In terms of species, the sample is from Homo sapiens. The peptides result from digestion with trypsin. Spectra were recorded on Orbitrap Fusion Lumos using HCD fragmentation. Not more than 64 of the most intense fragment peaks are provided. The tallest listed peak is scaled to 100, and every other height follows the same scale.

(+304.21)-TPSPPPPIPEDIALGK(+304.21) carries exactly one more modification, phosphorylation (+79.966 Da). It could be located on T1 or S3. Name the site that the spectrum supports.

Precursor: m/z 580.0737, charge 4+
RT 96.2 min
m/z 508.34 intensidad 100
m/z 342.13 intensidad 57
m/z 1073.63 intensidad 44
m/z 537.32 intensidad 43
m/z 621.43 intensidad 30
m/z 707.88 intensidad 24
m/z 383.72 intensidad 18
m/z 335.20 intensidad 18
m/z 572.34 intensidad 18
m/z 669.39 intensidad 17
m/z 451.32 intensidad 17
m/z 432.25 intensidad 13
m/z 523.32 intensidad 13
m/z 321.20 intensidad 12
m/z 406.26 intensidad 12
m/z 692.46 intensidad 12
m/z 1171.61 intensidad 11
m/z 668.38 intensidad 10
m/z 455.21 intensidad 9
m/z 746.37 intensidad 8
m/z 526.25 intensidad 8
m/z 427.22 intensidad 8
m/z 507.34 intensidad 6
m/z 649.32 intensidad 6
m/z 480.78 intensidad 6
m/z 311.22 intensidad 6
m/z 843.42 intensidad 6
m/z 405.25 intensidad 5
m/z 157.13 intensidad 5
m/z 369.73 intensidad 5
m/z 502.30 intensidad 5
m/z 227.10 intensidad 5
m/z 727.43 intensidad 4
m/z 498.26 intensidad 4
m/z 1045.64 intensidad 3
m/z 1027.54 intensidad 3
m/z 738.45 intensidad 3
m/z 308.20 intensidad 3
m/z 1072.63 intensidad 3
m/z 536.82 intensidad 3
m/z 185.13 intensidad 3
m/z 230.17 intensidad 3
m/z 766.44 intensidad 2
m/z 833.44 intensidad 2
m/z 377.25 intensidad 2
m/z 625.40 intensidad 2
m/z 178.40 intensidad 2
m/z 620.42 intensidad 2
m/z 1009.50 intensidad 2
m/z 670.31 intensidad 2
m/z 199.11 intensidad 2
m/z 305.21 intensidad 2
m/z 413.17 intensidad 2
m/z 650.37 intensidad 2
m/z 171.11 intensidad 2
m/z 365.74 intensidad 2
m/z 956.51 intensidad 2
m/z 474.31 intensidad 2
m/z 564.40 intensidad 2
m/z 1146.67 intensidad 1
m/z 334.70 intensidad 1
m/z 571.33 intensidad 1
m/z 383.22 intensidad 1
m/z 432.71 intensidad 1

The peptide is (+304.21)-TPS(+79.97)PPPPIPEDIALGK(+304.21); the site is S3. Compatible with b1 at 406.26 and y15^2+ at 956.51: S3. Not compatible: T1.

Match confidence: high, 99%
Identified fragments: IA-28 internal at 157.13; LG internal at 171.11; IA internal at 185.13; PE-28 internal at 199.11; PE internal at 227.10; cleaved tag at 305.21; PPI internal at 308.20; y3^2+ at 311.22; PED internal at 342.13; PPPI internal at 405.25; b1 at 406.26; y1 at 451.32; IPED internal at 455.21; PPPPI internal at 502.30; y2 at 508.34; PEDIA internal at 526.25; b3-98 at 572.34; y3 at 621.43; PPIPED internal at 649.32; b4-98 at 669.39; b3 at 670.31; y4 at 692.46; y11^2+ at 727.43; b5-98 at 766.44; y15^2+ at 956.51; b8-98 at 1073.63; y8 at 1146.67; b8 at 1171.61